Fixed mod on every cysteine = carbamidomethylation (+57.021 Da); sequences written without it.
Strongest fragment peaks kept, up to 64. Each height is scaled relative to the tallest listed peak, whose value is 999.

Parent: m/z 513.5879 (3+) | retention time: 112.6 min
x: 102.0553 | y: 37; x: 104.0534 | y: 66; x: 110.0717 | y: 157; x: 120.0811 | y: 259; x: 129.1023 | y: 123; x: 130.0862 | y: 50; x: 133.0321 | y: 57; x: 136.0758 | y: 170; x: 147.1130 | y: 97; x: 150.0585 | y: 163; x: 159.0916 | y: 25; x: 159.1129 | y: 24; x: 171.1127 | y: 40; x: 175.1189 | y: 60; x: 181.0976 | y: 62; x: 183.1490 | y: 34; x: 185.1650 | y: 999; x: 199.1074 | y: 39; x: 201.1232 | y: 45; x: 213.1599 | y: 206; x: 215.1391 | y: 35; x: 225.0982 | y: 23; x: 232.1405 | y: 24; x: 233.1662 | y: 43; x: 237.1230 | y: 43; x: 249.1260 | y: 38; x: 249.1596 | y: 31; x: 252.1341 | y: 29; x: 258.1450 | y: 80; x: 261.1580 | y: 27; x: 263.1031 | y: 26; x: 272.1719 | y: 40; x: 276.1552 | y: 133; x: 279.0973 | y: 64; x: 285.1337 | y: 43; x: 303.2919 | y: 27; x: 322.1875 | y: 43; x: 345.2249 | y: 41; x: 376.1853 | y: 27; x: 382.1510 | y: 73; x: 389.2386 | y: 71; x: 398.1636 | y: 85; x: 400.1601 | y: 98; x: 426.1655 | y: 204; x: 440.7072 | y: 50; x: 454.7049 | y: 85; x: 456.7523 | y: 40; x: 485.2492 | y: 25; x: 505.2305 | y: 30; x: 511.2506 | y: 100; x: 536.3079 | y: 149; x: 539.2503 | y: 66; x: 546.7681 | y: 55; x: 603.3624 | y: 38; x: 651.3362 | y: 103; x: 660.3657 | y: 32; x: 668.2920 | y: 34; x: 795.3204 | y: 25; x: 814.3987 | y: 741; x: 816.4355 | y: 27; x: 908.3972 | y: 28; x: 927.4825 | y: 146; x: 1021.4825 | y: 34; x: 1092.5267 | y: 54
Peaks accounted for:
m/z 150.0585: y1 +M
m/z 249.1260: y2 +V
m/z 225.0982: b2 +SH
m/z 795.3204: b7
m/z 398.1636: b7^2
m/z 908.3972: b8 +I
m/z 454.7049: b8^2
m/z 1021.4825: b9 +L
m/z 511.2506: b9^2
m/z 1092.5267: b10 +A
m/z 546.7681: b10^2
m/z 104.0534: immonium M
m/z 110.0717: immonium H
Proposed peptides:
1) SHSTHMNILAPTVM	fairly confident, 85%
2) other	doubtful, 15%
PTMs: none; Elemental formula: C65H107N19O20S2; Calculated monoisotopic mass: 1537.7381 Da; Error: +2.4 ppm; Share of listed intensity explained: 15%; Cleavages seen: 7 of 13; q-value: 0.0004; Protein's organism: Homo sapiens; Cleavage: one end was not made by the enzyme; Order taken from the database: S1-H2, S3-N7, P11-T12

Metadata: The sample was taken from Homo sapiens. Tissue lysed in 5% SDS, S-Trap digestion with trypsin, nanoUPLC C18 (T3 HSS) 150 min gradient, Q Exactive HFX, data-dependent acquisition Top20. Recorded for this sample: material: brain tissue; clinical group: control. Enzyme used for proteolysis: trypsin. The technique used to fragment the peptides was HCD.